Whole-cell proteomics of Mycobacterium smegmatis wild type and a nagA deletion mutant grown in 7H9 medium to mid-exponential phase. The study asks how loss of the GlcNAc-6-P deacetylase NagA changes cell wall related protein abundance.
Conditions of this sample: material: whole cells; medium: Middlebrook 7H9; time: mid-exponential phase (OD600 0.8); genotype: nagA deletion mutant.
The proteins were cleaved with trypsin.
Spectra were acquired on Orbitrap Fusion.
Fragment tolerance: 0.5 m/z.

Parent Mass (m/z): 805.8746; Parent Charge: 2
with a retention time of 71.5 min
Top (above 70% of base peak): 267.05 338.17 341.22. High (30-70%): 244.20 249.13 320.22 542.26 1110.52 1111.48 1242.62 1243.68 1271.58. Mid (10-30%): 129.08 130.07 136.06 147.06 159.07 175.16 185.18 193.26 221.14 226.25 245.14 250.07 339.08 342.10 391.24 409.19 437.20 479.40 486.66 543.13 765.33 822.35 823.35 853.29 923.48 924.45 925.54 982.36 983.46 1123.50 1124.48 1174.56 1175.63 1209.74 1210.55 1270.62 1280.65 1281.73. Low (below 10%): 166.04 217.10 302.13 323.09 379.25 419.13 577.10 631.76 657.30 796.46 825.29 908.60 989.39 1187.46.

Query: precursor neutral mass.
Applying (m/z − 1.00728) × 2 yields 1609.735 Da.

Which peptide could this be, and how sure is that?
EHAVWALM[Oxidation]DYGFR (prob. 99%)

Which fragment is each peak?
y1 +R 175.16
y3 +GF 379.25
y4 +Y 542.26
y5 +D 657.30
y9 1174.56
b2 +EH 267.05
b3 +A 338.17
b4 +V 437.20
b2-H2O 249.13
b3-H2O 320.22
b4-H2O 419.13
b11-H2O 1271.58
a4 409.19
imm Y 136.06
imm W 159.07
y4 iso1 543.13
y9 iso1 1175.63

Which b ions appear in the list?
b2, b3 and b4.

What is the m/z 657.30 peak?
m/z 657.30 represents y5, namely the last 5 residues (DYGFR), charge 1+.